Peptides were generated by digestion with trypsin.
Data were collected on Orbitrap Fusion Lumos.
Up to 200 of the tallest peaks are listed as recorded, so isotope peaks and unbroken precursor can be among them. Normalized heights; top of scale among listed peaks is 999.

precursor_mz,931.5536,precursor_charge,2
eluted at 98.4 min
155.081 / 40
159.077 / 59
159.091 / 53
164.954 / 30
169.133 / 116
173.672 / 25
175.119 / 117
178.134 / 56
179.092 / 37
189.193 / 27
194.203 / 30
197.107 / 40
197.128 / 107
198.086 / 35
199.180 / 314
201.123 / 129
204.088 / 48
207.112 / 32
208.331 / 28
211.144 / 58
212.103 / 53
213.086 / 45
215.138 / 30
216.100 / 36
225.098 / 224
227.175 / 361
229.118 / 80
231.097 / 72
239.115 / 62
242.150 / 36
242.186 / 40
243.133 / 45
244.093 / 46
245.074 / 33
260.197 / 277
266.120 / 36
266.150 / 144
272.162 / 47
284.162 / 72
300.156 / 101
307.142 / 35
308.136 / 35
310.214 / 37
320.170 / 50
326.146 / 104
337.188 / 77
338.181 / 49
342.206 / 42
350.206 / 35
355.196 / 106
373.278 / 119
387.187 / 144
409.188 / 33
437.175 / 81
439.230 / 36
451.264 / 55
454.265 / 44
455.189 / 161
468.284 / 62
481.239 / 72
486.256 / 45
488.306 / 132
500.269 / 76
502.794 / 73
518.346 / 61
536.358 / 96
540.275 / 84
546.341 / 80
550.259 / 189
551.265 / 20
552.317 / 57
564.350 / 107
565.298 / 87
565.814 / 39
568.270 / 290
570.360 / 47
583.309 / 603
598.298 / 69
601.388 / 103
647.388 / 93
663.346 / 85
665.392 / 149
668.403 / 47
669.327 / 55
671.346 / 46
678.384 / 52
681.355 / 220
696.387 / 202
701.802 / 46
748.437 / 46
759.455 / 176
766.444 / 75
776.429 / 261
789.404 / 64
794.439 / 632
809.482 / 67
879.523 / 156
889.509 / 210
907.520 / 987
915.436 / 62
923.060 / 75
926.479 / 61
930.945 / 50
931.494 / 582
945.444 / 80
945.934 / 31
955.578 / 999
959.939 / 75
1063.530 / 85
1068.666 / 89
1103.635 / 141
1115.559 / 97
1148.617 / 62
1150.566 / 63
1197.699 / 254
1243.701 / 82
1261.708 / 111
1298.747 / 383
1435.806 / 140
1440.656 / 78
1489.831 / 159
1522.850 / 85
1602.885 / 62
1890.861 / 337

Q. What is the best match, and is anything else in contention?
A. ILISHTEIPVSALDILK
Estimated confidence: confident

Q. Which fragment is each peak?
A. 159.077 = internal SA | 169.133 = internal PV-28 | 197.128 = internal PV | 199.180 = a2 | 201.123 = internal IS | 211.144 = internal IP | 213.086 = internal TE-18 | 215.138 = internal EI-28 | 225.098 = internal SH | 227.175 = b2 | 229.118 = internal LD | 231.097 = internal TE | 239.115 = internal HT | 242.186 = y2-18 | 243.133 = internal EI | 260.197 = y2 | 300.156 = internal ALD | 308.136 = internal SHT-18 | 310.214 = internal IPV | 320.170 = internal ISH-18 | 326.146 = internal SHT | 338.181 = internal ISH | 355.196 = internal PVSA | 373.278 = y3 | 387.187 = internal SALD | 439.230 = internal ISHT | 451.264 = internal LISH | 454.265 = b8(2+) | 455.189 = internal SHTE | 481.239 = internal HTEI | 488.306 = y4 | 502.794 = b9(2+) | 546.341 = b5-18 | 552.317 = b10(2+) | 564.350 = b5 | 583.309 = internal PVSALD | 601.388 = y5 | 647.388 = b6-18 | 665.392 = b6 | 759.455 = y7 | 766.444 = a7 | 776.429 = b7-18 | 794.439 = b7 | 879.523 = a8 | 889.509 = b8-18 | 907.520 = b8 | 955.578 = y9 | 1068.666 = y10 | 1103.635 = b10 | 1197.699 = y11 | 1243.701 = b12-18 | 1261.708 = b12 | 1298.747 = y12 | 1435.806 = y13 | 1489.831 = b14 | 1522.850 = y14 | 1602.885 = b15